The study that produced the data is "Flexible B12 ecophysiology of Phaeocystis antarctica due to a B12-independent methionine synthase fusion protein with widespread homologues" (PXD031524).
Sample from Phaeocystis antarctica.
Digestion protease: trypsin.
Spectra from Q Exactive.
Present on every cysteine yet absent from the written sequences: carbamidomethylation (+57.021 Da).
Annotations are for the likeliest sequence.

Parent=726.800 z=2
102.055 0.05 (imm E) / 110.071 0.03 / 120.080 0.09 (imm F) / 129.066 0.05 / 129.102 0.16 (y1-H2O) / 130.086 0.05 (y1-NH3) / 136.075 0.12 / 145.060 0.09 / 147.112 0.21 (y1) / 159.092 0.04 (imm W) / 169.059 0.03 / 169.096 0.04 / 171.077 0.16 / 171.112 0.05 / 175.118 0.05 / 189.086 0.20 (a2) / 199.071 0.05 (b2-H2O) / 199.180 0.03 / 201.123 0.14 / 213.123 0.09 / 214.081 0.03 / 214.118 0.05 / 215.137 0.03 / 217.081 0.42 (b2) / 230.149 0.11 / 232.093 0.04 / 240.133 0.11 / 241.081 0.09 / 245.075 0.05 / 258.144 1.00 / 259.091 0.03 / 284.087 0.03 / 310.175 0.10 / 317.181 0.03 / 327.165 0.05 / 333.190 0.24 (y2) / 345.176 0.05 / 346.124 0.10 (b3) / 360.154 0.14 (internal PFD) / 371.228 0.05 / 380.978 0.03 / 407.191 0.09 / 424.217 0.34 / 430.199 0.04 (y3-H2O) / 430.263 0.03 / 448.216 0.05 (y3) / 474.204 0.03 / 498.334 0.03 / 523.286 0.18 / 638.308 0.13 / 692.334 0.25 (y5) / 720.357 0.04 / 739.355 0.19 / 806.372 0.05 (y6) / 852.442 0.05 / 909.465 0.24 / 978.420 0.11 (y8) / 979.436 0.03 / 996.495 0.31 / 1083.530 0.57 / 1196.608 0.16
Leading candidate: TDEEGDNPFDWK - 99%
Calculated mass: 1451.5841 Da | Explained intensity: 30% | Backbone bonds with an ion: 8 of 11 | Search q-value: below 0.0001 | From protein: Thioredoxin domain-containing protein (PANT1444_LOCUS19807, A0A7S0NEU8) | Protein positions: 36-47 | Precursor neutral mass: 1451.585 Da | Residues the ladder does not order: T1-D2, G5-D6, P8-F9
Likely interfering peptide: SGLLSSGLTDVNYK (2+), giving b2 145.06; b3 258.14; y2 310.18; b4 371.23; y3 424.22; y4 523.29; y5 638.31; y6 739.36; y7 852.44; y8 909.47; y9 996.50; y10 1083.53; y11 1196.61